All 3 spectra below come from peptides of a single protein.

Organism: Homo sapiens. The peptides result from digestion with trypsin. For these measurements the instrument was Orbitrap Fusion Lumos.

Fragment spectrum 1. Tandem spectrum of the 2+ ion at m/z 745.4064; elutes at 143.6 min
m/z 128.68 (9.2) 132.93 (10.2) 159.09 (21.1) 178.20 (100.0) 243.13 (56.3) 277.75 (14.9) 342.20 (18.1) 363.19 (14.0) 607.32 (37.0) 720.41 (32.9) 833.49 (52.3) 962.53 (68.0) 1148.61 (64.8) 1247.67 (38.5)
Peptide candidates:
- LEVWEILLTSMR, probability 99%
Peaks accounted for: 962.53 [y8] | 1148.61 [y9] | 243.13 [b2] | 833.49 [y7] | 1247.67 [y10] | 607.32 [y5] | 720.41 [y6] | 159.09 [imm(W)] | 342.20 [b3]

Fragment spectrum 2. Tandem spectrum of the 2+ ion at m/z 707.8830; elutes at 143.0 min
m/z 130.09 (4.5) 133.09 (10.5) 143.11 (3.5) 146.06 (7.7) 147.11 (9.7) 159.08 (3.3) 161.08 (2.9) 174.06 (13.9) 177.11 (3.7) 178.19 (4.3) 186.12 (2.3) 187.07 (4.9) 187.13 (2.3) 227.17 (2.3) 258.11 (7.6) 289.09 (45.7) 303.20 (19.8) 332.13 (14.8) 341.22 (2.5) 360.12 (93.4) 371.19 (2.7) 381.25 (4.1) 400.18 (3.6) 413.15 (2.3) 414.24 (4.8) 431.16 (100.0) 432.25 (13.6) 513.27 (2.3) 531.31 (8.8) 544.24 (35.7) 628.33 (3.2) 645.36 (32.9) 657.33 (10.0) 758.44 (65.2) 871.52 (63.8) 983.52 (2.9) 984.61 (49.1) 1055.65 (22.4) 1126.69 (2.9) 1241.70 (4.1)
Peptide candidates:
- (+42.01)-MDAALLLNVEGVK, probability 99%
Peaks accounted for: 431.16 [b4] | 360.12 [b3] | 758.44 [y7] | 871.52 [y8] | 984.61 [y9] | 289.09 [b2] | 544.24 [b5] | 645.36 [y6] | 1055.65 [y10] | 303.20 [y3] | 332.13 [a3] | 174.06 [b1] | 432.25 [y4] | 657.33 [b6] | 147.11 [y1] | 531.31 [y5] | 146.06 [a1] | 258.11 [DAA internal] | 187.07 [DA internal] | 414.24 [y4-H2O] | 130.09 [y1-NH3] | 1241.70 [y12] | 400.18 [NVEG internal] | 159.08 [DA-CO internal] | 628.33 [y6-NH3] | 983.52 [b9] | 1126.69 [y11] | 371.19 [DAAL internal] | 341.22 [LLN internal] | 227.17 [LL internal] | 413.15 [b4-H2O]

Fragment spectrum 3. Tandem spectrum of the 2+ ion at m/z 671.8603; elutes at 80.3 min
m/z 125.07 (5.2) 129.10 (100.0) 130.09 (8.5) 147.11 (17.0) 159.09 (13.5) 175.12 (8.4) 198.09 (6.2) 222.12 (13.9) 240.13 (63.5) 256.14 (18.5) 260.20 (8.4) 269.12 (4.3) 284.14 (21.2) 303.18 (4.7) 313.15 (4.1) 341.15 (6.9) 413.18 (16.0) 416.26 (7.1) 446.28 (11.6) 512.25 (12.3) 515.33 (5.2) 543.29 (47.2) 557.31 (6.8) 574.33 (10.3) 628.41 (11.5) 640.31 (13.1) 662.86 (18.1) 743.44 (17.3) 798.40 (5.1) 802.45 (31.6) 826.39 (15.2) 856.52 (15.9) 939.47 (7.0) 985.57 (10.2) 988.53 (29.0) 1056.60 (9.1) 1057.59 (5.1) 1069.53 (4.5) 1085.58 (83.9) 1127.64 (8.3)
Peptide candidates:
- EKPWEVQWLK, probability 99%
Peaks accounted for: 129.10 [y1-H2O] | 1085.58 [y8] | 240.13 [b2-H2O] | 543.29 [y8++] | 802.45 [y6] | 988.53 [y7] | 284.14 [PW internal] | 256.14 [PW-CO internal] | 147.11 [y1] | 413.18 [PWE internal] | 826.39 [PWEVQW internal] | 159.09 [imm(W)] | 640.31 [PWEVQ internal] | 512.25 [PWEV internal] | 446.28 [y3] | 574.33 [y4] | 130.09 [y1-NH3] | 260.20 [y2] | 557.31 [y4-NH3]

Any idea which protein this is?
Aryl-hydrocarbon-interacting protein-like 1 (AIPL1, Q9NZN9).

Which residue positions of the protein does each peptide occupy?
MDAALLLNVEGVK (1-13), LEVWEILLTSMR (69-80), EKPWEVQWLK (215-224).

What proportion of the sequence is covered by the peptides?
They account for 35 of the protein's 384 residues (9%).